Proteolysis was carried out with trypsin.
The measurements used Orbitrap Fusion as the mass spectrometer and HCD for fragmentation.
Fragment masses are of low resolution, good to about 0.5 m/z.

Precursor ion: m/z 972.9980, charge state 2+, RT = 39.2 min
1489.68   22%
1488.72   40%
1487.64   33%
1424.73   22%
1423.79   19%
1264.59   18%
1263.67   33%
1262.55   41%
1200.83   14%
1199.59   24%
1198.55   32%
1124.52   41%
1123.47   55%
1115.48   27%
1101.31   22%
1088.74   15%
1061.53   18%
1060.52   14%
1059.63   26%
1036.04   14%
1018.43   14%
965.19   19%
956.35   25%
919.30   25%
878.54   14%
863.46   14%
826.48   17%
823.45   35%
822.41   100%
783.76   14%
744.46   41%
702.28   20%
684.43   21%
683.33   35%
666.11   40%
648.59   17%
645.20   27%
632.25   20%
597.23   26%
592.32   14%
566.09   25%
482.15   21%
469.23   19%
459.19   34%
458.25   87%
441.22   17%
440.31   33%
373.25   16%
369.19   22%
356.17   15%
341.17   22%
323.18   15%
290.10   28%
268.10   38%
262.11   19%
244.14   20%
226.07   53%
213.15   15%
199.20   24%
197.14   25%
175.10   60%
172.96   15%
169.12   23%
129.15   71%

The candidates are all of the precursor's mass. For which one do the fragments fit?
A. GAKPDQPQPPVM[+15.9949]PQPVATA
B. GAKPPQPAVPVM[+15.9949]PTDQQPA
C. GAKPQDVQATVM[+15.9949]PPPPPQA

Candidate A. The b and y ion matches total 14 for A, 2 for B and 3 for C.

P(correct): 99%
Labelled peaks:
- b8+, 822.41
- y5+, 458.25
- y11+, 1123.47
- b12+, 1262.55
- b14++, 744.46
- y11+ 13C, 1124.52
- b8+ 13C, 823.45
- y7+, 683.33
- y5+ 13C, 459.19
- b12+ 13C, 1263.67
- b14+, 1487.64
- b11+, 1115.48
- b6+, 597.23
- b9+, 919.30
- y3-H2O+, 244.14
- y3+, 262.11
- b5+, 469.23
- y2-H2O+, 172.96